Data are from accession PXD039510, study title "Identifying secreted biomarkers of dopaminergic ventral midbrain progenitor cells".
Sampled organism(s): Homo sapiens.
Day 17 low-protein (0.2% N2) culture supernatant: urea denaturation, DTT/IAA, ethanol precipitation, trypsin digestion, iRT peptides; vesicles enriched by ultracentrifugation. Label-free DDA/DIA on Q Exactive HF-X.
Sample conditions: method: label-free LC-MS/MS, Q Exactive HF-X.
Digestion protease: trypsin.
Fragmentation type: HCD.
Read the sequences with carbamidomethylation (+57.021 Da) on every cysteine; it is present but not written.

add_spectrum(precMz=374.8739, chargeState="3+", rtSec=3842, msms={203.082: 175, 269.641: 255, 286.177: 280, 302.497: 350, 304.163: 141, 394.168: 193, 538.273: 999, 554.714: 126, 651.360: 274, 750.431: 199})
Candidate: WSVVIPHER
Estimated confidence: confident, 99%
Other possibilities: none in contention
Mods: none | Calculated mass: 1121.5982 Da | Share of listed intensity explained: 72% | Backbone bonds with an ion: 4 of 8 | Protein match: Autotaxin (ENPP2, Q13822) | Residues: 276-284 | Species: Homo sapiens | Precursor neutral mass: 1121.600 Da | Cleavage: one end was not made by the enzyme | Residues the ladder does not order: W1-V3, P6-H7, E8-R9
Fragment annotation: 538.273 -> y4+, 286.177 -> internal SVV, 651.360 -> y5+, 269.641 -> y4++, 750.431 -> y6+, 304.163 -> y2+